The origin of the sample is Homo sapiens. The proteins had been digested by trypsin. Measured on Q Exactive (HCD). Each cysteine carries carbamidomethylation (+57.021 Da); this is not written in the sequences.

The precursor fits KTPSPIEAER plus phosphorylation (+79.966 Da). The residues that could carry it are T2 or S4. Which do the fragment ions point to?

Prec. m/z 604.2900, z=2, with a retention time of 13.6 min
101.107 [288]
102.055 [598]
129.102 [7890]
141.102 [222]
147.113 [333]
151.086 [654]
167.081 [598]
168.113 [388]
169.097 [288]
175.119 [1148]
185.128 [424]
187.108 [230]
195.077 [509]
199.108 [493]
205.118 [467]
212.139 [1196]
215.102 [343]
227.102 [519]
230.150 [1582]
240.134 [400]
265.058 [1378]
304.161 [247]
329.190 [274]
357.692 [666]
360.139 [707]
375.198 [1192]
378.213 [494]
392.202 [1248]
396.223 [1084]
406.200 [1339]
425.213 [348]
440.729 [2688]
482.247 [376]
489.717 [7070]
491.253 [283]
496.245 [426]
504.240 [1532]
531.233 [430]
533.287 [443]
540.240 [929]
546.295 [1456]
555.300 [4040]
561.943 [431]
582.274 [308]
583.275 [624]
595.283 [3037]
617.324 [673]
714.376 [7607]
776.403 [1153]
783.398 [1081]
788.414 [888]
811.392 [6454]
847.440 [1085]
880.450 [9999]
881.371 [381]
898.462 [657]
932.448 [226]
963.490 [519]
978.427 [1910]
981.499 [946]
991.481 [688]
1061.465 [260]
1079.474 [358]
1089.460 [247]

The peptide is KTPS(+79.97)PIEAER; the site is S4. Supporting ion data: b2 at 230.150, y8++ at 489.717 and y8 at 978.427. Fit: S4, not T2.

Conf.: 99%
Annotated peaks:
101.11: a1
102.06: Imm-E
175.12: y1
199.11: internal-TP
212.14: b2-H2O
230.15: b2
265.06: internal-PS(+79.97)
304.16: y2
357.69: y6++
375.20: y3
392.20: y7-H3PO4++
396.22: b4-H3PO4
440.73: y8-H3PO4++
489.72: y8++
491.25: y9-H3PO4++
504.24: y4
531.23: y9-H2O++
540.24: y9++
555.30: p-H3PO4++
595.28: p-H2O++
617.32: y5
714.38: y6
783.40: y7-H3PO4
880.45: y8-H3PO4
881.37: y7
978.43: y8
981.50: y9-H3PO4
1061.47: y9-H2O
1079.47: y9